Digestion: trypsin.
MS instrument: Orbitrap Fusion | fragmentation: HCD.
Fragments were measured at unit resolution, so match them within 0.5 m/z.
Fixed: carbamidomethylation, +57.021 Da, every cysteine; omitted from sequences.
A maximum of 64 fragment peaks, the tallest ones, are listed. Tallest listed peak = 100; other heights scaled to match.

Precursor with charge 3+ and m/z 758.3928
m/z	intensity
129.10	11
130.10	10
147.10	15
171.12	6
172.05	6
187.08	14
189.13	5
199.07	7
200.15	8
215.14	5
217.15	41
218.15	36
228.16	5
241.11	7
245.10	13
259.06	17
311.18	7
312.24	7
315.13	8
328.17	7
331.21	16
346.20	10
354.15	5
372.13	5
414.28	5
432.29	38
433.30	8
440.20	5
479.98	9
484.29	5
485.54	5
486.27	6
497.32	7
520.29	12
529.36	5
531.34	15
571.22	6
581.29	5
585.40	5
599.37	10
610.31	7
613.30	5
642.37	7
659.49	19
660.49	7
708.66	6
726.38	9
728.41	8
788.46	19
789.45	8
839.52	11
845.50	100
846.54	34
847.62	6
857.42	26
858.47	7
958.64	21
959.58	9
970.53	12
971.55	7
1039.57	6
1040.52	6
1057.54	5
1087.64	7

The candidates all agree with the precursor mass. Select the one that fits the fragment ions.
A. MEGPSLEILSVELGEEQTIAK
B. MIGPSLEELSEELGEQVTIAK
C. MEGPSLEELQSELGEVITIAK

Choice B, MIGPSLEELSEELGEQVTIAK.

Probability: 0.99
Fragment annotation: 129.10 (y1-H2O) | 147.10 (y1) | 200.15 (y2-H2O or b4(2+)) | 217.15 (a2) | 218.15 (y2) | 245.10 (b2) | 331.21 (y3) | 414.28 (y4-H2O) | 432.29 (y4) | 433.30 (y4 M+1) | 479.98 (y9(2+)) | 486.27 (b5) | 520.29 (b10-H2O(2+)) | 529.36 (b10(2+)) | 531.34 (y5) | 581.29 (b6-H2O) | 599.37 (b6) | 642.37 (y6-NH3) | 659.49 (y6) | 660.49 (y6 M+1) | 728.41 (b7) | 788.46 (y7) | 789.45 (y7 M+1) | 845.50 (y8) | 846.54 (y8 M+1) | 857.42 (b8) | 858.47 (b8 M+1) | 958.64 (y9) | 959.58 (y9 M+1) | 970.53 (b9) | 971.55 (b9 M+1) | 1039.57 (b10-H2O) | 1057.54 (b10) | 1087.64 (y10)